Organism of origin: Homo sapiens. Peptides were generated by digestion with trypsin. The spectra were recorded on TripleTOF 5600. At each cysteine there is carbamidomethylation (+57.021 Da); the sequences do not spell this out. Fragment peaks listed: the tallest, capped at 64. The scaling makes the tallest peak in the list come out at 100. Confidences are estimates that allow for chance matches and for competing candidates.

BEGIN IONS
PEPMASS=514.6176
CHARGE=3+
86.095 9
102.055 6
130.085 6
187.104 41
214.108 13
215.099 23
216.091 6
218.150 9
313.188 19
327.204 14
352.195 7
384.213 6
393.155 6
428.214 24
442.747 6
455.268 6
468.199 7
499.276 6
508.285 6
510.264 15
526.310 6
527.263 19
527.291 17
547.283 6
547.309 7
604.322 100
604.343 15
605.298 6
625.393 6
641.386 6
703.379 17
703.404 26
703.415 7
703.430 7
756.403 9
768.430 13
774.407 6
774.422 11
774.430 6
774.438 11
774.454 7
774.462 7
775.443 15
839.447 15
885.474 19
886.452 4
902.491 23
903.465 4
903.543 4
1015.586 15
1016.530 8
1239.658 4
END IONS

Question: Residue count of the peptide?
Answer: 15 residues long.

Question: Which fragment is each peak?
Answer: 218.150 y2, 547.309 y5, 604.322 y6, 703.404 y7, 774.438 y8, 902.491 y9, 1015.586 y10, 508.285 y10++, 215.099 b2, 428.214 b4, 527.291 b5, 768.430 b7, 839.447 b8, 130.085 y1-NH3, 885.474 y9-NH3, 442.747 y9-H2O++, 510.264 b5-NH3, 187.104 a2, 313.188 int VVN, 327.204 int NVL, 86.095 immonium L/I, 102.055 immonium E

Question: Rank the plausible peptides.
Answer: DVVNVLQAVGESLAK
Chance of being right: 99%

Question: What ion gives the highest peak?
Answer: The m/z 604.322 peak is y6, meaning the last 6 residues (GESLAK), charge 1+.